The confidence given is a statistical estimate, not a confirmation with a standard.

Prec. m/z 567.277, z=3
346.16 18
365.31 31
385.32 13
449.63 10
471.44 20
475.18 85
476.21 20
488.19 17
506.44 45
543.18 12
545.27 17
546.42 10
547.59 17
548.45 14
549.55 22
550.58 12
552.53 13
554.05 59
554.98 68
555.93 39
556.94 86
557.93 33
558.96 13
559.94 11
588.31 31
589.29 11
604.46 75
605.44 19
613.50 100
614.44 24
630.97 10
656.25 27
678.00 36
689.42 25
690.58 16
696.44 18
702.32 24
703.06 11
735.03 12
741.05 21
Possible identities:
#1 SHEGQMVELTLENGR	very high
PTMs: none | Elemental formula: C69H114N22O26S | Monoisotopic mass: 1698.7995 Da | Cleavages seen: 7 of 14 | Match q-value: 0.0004 | Measured neutral mass: 1698.809 Da
Fragment matches:
346.16 18 y3
365.31 31 none
385.32 13 b7++
449.63 10 b8++
471.44 20 none
475.18 85 y4
476.21 20 y4 isotope
488.19 17 none
506.44 45 b9++
543.18 12 none
545.27 17 none
546.42 10 none
547.59 17 none
548.45 14 none
549.55 22 none
550.58 12 none
552.53 13 none
554.05 59 none
554.98 68 none
555.93 39 none
556.94 86 b10++
557.93 33 none
558.96 13 none
559.94 11 none
588.31 31 y5
589.29 11 y5 isotope
604.46 75 none
605.44 19 none
613.50 100 b11++
614.44 24 none
630.97 10 none
656.25 27 none
678.00 36 b12++
689.42 25 y6
690.58 16 none
696.44 18 none
702.32 24 none
703.06 11 none
735.03 12 b13++
741.05 21 none

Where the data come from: The study covers Streptococcus agalactiae FSL S3-026 and Streptococcus dysgalactiae subsp. equisimilis SK1249. The study examines how the multidomain architecture of the Streptococcus dysgalactiae phage endolysin PlySK1249 (amidase, LysM binding and CHAP endopeptidase domains) contributes to lysis and how host cell wall proteases cleave it. LC-MS/MS was used for three purposes: peptidoglycan digests from the full enzyme and truncated constructs, gel bands of proteolysed endolysin, and size-exclusion fractions of a cell wall protein extract, to identify the proteases. enzyme=trypsin. Fragment tolerance: 0.5 m/z.